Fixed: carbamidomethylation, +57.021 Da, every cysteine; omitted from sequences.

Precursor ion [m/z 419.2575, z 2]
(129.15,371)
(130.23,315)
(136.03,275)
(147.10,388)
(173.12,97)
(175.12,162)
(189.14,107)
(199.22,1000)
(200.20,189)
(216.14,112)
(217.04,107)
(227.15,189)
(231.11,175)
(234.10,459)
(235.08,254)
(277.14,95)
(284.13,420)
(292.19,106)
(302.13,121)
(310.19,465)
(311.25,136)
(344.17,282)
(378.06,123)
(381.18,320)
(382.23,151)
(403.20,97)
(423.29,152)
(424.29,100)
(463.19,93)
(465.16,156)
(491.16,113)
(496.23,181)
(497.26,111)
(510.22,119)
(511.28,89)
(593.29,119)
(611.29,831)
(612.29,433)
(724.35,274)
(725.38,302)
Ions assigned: 147.10 y1 | 310.19 y2 | 423.29 y3 | 611.29 y5 | 724.35 y6 | 227.15 b2 | 129.15 y1-H2O | 292.19 y2-H2O | 593.29 y5-H2O | 199.22 a2 | 510.22 y4 or b5-H2O | 136.03 immonium Y | 612.29 y5 iso1
Candidates, best first:
1. IITSLYK (prob. 0.99)
Mods: none | Formula: C40H68N8O11 | Calculated mass: 836.5008 Da | Mass error: -0.4 ppm | Backbone bonds with an ion: 5 of 6 | Protein match: Polyphosphate kinase (ppk, Q116U7)

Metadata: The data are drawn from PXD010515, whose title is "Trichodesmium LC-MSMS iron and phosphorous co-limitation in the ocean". Species sampled: Trichodesmium erythraeum IMS101. Experimental condition: strain: IMS101. The digesting enzyme was trypsin. The instrument was Orbitrap Fusion. Fragments were measured at unit resolution, so match them within 0.5 m/z.